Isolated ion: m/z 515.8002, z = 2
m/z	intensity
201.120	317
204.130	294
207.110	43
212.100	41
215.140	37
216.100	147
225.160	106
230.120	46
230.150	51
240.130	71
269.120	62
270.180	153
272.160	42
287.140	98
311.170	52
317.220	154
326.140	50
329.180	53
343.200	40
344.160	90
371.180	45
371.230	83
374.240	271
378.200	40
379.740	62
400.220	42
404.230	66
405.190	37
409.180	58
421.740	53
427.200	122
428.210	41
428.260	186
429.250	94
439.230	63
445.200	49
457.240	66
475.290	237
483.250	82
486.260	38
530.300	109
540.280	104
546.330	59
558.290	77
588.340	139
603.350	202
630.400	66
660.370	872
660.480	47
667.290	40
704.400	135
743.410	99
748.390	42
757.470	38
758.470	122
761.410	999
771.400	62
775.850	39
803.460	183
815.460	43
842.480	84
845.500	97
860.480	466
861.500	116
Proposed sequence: AVVTGGATGIGK
Confidence: very strong, 99%
PTMs: none; Elemental formula: C44H79N13O15; Error: +3.9 ppm; Explained intensity: 50%; From protein: Peroxisomal trans-2-enoyl-CoA reductase (Pecr, Q9WVK3); Protein's organism: Rattus norvegicus; Order not fixed by the main ion series: A1-V2, I10-K12
Fragment assignments:
216.100 internal TGG
270.180 b(3)
272.160 internal TGI
317.220 y(3)
343.200 internal ATGI
371.230 b(4)
374.240 y(4)
421.740 y(10)-18(2+)
475.290 y(5)
546.330 y(6)
603.350 y(7)
660.370 y(8)
743.410 y(9)-18
761.410 y(9)
842.480 y(10)-18
860.480 y(10)

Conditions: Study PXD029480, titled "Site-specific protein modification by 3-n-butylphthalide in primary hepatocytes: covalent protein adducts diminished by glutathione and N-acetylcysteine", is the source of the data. In terms of species, the sample is from Rattus norvegicus. The protease here was trypsin. MS/MS acquired on Q Exactive HF-X.